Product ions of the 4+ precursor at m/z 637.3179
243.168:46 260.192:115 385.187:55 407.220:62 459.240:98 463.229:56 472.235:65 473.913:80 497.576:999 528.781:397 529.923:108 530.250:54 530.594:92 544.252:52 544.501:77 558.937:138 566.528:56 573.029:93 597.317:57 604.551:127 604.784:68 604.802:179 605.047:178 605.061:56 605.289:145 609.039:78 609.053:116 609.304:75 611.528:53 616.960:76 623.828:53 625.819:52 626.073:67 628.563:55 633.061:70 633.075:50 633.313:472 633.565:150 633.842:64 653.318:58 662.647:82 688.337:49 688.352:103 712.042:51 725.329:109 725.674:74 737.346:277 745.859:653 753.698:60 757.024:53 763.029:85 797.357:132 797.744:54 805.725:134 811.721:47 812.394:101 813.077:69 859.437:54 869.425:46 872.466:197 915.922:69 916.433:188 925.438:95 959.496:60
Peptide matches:
#1 RGARERFSQSAEDPSSSHMGIKI	probable, 90%
Elemental formula: C105H172N36O36S
Species: Mus musculus
Observed mass: 2545.242 Da
Order taken from the database: R1-A11, M19-G20
Matched peaks: y2 at 260.192, y8 at 872.466, y9 at 959.496, y10^2 at 528.781, b11^2 at 623.828, b12^2 at 688.352, b12^3 at 459.240, b13^2 at 745.859, b13^3 at 497.576, b14^3 at 529.923, b15^3 at 558.937, b17^3 at 616.960, b18^3 at 662.647, b20^3 at 725.329, b21^3 at 763.029, b22^3 at 805.725, y2-NH3 at 243.168, b13-NH3^2 at 737.346, b17-H2O^2 at 915.922, b17-NH3^2 at 916.433, p-NH3^4 at 633.061

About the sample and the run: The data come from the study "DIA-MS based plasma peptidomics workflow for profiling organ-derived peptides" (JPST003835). Material from Mus musculus was analysed. The sample: material: muscle; extract: endogenous peptide extract. A protease was not used on the sample before the peptides were measured. Measurements were performed with timsTOF HT as the instrument.